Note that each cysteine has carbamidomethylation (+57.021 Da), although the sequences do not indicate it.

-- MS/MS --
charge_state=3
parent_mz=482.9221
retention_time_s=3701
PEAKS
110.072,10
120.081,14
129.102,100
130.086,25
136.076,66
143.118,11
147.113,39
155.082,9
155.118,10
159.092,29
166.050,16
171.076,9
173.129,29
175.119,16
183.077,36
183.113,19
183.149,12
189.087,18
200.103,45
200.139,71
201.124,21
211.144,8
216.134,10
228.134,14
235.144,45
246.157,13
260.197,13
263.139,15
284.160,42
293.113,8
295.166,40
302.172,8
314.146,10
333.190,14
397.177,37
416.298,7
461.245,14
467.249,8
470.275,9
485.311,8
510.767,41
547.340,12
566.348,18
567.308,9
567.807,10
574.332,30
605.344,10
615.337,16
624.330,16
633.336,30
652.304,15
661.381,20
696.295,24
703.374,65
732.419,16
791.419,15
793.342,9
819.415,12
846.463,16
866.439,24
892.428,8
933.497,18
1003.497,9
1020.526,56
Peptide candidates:
1. AQNISSNANMLRK	99%
Modifications: none; Molecular formula: C58H103N21O20S; Calculated mass: 1445.7409 Da; Bonds covered: 10 of 12; Protein match: Cytoskeleton-associated protein 5 (CKAP5, Q14008); Protein's organism: Homo sapiens; Observed mass: 1445.744 Da; Residues whose order the peaks leave open: A1-Q2, L11-R12
Matched peaks: 129.102 -> y1-H2O, 200.139 -> y3-NH3++, 1020.526 -> y9, 200.103 -> b2, 510.767 -> y9++, 147.113 -> y1, 183.077 -> b2-NH3, 130.086 -> y1-NH3, 661.381 -> y5, 933.497 -> y8, 732.419 -> y6, 624.330 -> y11++, 846.463 -> y7, 547.340 -> y4, 314.146 -> b3, 567.807 -> y10++ isotope, 1003.497 -> y9-NH3, 567.308 -> y10++, 467.249 -> y8++, 416.298 -> y3

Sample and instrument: Species sampled: Homo sapiens. Experimental condition: material: cell line; strain: IOSE7675. Proteolysis: trypsin. The method of fragmentation was HCD.